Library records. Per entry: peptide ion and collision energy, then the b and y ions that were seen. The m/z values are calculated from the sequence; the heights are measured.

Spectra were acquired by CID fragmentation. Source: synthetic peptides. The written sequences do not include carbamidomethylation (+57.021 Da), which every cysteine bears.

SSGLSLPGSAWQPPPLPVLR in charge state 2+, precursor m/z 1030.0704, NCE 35
288.203   0.1 y2+
345.177   0.3 b4+
387.271   0.1 y3+
432.209   0.4 b5+
484.324   6.0 y4+
545.293   2.5 b6+
597.408   0.3 y5+
637.374   0.4 y11++
642.346   0.4 b7+
694.461   1.4 y6+
699.367   0.4 b8+
709.401   0.1 y13++
757.928   25.1 y14++
786.399   0.8 b9+
791.514   6.4 y7+
814.470   3.7 y15++
857.436   3.7 b10+
857.986   3.7 y16++
888.567   100.0 y8+
914.528   0.5 y17++
943.038   1.3 y18++
986.554   0.4 y19++
1016.625   9.4 y9+
1043.516   1.5 b11+
1171.574   33.6 b12+
1202.704   9.8 y10+
1268.627   2.8 b13+
1273.742   4.2 y11+
1360.774   2.0 y12+
1365.680   0.6 b14+
1417.795   1.8 y13+
1462.733   0.1 b15+
1514.848   44.1 y14+
1575.817   6.3 b16+
1627.932   1.2 y15+
1714.964   0.9 y16+
1771.938   0.6 b18+
1885.022   1.7 b19+
1885.069   1.7 y18+

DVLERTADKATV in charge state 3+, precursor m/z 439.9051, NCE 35
215.103   10.0 b2+
219.134   0.2 y2+
267.150   0.2 y5++
290.171   0.1 y3+
302.669   0.3 y6++
307.169   0.3 b5++
328.187   1.3 b3+
353.193   0.5 y7++
357.693   0.6 b6++
393.211   1.2 b7++
418.266   0.9 y4+
431.243   4.1 y8++
457.229   0.2 b4+
495.764   7.2 y9++
533.293   3.0 y5+
550.291   0.2 b10++
552.306   100.0 y10++
600.815   1.7 b11++
604.330   0.6 y6+
613.330   0.2 b5+
705.378   0.2 y7+
714.378   0.1 b6+
785.415   0.1 b7+
900.442   0.1 b8+

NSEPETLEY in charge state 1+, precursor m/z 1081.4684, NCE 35
311.124   0.3 y2+
331.125   0.8 b3+
424.208   0.9 y3+
428.178   0.5 b4+
525.255   2.3 y4+
557.220   2.6 b5+
654.298   0.3 y5+
658.268   6.0 b6+
751.351   100.0 y6+
771.352   44.1 b7+
880.393   6.4 y7+
900.395   52.6 b8+
967.425   1.4 y8+